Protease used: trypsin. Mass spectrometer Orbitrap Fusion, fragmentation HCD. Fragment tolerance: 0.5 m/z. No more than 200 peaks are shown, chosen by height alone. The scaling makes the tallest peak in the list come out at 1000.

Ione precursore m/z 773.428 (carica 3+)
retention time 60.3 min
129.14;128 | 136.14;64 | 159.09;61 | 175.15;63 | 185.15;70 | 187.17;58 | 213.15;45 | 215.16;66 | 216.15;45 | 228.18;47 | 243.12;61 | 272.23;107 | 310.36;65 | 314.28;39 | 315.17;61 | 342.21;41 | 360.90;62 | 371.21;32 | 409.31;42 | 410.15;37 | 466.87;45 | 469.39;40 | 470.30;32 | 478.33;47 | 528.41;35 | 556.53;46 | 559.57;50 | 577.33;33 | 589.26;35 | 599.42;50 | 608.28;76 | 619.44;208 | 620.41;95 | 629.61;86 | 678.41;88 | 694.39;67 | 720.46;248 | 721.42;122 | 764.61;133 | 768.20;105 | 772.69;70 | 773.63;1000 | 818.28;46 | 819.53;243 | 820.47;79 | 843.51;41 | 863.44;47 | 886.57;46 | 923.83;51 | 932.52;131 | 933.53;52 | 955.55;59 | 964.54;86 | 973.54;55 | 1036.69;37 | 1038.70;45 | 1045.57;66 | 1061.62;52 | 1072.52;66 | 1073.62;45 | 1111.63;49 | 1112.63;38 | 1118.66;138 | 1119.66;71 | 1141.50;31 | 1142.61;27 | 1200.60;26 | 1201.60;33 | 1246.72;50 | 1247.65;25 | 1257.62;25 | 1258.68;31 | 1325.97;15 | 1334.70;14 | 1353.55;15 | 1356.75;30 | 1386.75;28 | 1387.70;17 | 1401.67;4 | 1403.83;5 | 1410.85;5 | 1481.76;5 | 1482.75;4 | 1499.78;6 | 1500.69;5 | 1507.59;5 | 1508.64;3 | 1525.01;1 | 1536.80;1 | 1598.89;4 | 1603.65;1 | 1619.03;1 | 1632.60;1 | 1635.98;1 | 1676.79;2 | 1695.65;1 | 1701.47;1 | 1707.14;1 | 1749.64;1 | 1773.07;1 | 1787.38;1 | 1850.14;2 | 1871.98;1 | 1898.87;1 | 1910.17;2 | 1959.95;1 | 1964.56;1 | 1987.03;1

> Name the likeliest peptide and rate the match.
ELVKELSSSVQGELVTPLHPR
Certainty: confident, 99%

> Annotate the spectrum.
175.15: y1+, 215.16: a2+, 243.12: b2+, 272.23: y2+, 310.36: y5++, 314.28: a3+, 342.21: b3+, 360.90: y6++, 409.31: y3+, 466.87: y8++, 599.42: b5+, 619.44: y5+, 620.41: y5+ iso1, 629.61: b12++, 720.46: y6+, 721.42: y6+ iso1, 819.53: y7+, 820.47: y7+ iso1, 886.57: b8+, 932.52: y8+, 933.53: y8+ iso1, 973.54: b9+, 1038.70: y19++, 1061.62: y9+, 1118.66: y10+, 1119.66: y10+ iso1, 1200.60: b11+, 1246.72: y11+, 1247.65: y11+ iso1, 1257.62: b12+, 1386.75: b13+, 1387.70: b13+ iso1, 1481.76: b14-H2O+, 1482.75: b14-H2O+ iso1, 1499.78: b14+, 1500.69: b14+ iso1, 1598.89: b15+, 1910.17: b18+

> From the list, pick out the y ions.
y1, y2, y3, y5, y6, y7, y8, y9, y10, y11 and y19.

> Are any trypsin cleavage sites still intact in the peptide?
1 missed: after K4.

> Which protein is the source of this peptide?
Pleckstrin homology domain-containing family G member 3 (Plekhg3, Q4VAC9), residues 1006 to 1026.